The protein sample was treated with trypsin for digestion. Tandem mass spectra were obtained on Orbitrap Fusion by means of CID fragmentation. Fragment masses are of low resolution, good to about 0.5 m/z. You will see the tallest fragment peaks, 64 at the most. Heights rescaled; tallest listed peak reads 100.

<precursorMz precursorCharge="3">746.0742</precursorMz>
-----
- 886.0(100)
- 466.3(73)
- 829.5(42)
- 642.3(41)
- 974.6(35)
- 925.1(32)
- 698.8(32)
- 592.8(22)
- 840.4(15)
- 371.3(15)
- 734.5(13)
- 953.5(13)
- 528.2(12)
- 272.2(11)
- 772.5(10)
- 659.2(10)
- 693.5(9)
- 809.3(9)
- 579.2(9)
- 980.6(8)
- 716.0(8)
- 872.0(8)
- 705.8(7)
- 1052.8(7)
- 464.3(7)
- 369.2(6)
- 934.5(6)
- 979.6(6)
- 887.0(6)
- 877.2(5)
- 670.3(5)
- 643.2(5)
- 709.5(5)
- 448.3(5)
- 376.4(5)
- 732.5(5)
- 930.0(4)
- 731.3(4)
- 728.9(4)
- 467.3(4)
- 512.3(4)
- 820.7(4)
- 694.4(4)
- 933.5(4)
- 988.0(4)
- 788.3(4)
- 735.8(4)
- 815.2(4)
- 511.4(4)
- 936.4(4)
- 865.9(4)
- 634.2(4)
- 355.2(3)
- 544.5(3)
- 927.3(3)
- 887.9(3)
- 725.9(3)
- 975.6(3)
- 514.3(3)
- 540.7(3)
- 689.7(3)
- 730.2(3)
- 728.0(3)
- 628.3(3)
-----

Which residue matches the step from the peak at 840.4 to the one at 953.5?
The residue mass of leucine or isoleucine (L/I) is 113.1, which matches the gap of 113.1.

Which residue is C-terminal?
R, that is, arginine.

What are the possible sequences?
(+229.16)-NLDHFAQEVIFNIPPPR
Match probability: 0.99

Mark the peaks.
272.2 y2+
355.2 b4++
369.2 y3+
448.3 y4-H2O+
466.3 y4+
467.3 y4+ iso1
528.2 b7++
579.2 y5+
592.8 b8++
642.3 b9++
693.5 y6+
694.4 y6+ iso1
698.8 b10++
709.5 b4+
772.5 b11++
829.5 b12++
840.4 y7+
886.0 b13++
934.5 b14++
953.5 y8+